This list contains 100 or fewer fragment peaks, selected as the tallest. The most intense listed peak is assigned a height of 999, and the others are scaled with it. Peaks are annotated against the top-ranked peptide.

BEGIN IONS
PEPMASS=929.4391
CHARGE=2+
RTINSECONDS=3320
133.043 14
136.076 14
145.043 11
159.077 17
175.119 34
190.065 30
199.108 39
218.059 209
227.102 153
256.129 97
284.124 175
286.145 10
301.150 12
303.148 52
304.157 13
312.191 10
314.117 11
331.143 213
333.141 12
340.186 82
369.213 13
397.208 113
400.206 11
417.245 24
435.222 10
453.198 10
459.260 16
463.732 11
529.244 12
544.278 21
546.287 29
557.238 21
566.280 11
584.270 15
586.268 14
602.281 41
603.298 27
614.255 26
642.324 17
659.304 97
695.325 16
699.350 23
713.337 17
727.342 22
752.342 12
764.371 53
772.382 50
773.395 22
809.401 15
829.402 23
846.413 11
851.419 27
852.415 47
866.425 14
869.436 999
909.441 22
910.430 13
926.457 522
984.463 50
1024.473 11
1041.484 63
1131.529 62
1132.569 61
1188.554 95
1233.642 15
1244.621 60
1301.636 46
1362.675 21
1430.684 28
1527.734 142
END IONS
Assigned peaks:
- a1, 133.043
- y1, 175.119
- a2, 190.065
- int. PE-CO, 199.108
- b2, 218.059
- int. PE, 227.102
- int. PE(cam)-CO, 256.129
- int. PE(cam), 284.124
- a3, 303.148
- y2, 304.157
- b3, 331.143
- int. LPE(cam), 397.208
- y3, 417.245
- y7^2, 435.222
- int. PPEE, 453.198
- int. PE(cam)IF, 544.278
- y4, 546.287
- int. PPEEL, 566.280
- a5, 586.268
- b5, 614.255
- int. PE(cam)IFD, 659.304
- int. PPEELE, 695.325
- a6, 699.350
- b6, 727.342
- y12^2, 764.371
- y6, 772.382
- y7-H2O, 851.419
- y7-NH3, 852.415
- y7, 869.436
- y8, 984.463
- y9, 1131.529
- y10, 1244.621
- y11, 1430.684
- y12, 1527.734
Rank 1: C(cam)GLPE(cam)IFDPPEELER (weak) or C(cam)GLPEIFD(cam)PPEELER (very weak)
Localization is not certain.
Precursor neutral mass: 1856.864 Da

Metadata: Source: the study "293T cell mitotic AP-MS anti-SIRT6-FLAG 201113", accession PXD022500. Origin (species): Homo sapiens. Sample conditions: strain: HEK293T; material: cells; treatment: paclitaxel (mitotic arrest); time: mitosis; medium: DMEM with 10% fetal bovine serum; extract: anti-FLAG immunoprecipitation, in-gel digest. The peptides come from proteins digested with trypsin. The fragmentation method was HCD, and the measurements were made on Q Exactive HF.